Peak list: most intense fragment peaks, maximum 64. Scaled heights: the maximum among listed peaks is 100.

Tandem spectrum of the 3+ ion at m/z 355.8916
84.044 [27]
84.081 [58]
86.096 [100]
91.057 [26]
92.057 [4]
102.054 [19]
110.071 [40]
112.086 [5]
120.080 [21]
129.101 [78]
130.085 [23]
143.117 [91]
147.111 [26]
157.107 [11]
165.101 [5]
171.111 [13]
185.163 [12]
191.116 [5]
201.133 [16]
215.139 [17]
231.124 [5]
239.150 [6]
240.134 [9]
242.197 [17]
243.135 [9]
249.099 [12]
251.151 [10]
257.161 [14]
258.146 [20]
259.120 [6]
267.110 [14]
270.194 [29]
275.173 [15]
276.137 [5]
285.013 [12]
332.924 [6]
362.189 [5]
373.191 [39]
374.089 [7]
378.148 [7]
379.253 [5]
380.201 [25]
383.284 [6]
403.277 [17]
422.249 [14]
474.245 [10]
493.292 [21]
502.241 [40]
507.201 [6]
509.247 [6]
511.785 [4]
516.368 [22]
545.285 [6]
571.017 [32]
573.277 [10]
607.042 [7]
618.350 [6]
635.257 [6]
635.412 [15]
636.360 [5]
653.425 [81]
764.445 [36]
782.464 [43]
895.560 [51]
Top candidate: AVIEHLKQK
Confidence in the match: 0.99
Also possible: none
Modifications: none
Chemical formula: C48H84N14O13
Precursor error: +17.6 ppm
Cleavages seen: 7 of 8
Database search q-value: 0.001
Protein: Nucleosome-remodeling factor subunit BPTF (BPTF, Q12830)
Taxon: Homo sapiens
Stretches of unproven order: A1-V2
Explained peaks:
immonium E-H2O 84.044
immonium K-NH3 84.081
immonium L/I 86.096
immonium E 102.054
immonium H 110.071
y1-NH3 130.085
a2 143.117
y1 147.111
b2 171.111
internal-IE-CO 215.139
internal-IE 243.135
internal-EH-H2O 249.099
internal-HL 251.151
y2-H2O 257.161
y2-NH3 258.146
internal-EH 267.110
y2 275.173
internal-IEH-H2O 362.189
internal-HLK 379.253
internal-IEH 380.201
y3 403.277
internal-IEHL 493.292
y4 516.368
y5-NH3 636.360
y5 653.425
y6-H2O 764.445
y6 782.464
y7 895.560

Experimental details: Material from Homo sapiens was analysed. Sample details: material: leukemic blasts; clinical group: acute myeloid leukemia; extract: MHC class I peptides. No protease was added before measurement. MS used: Q Exactive HF.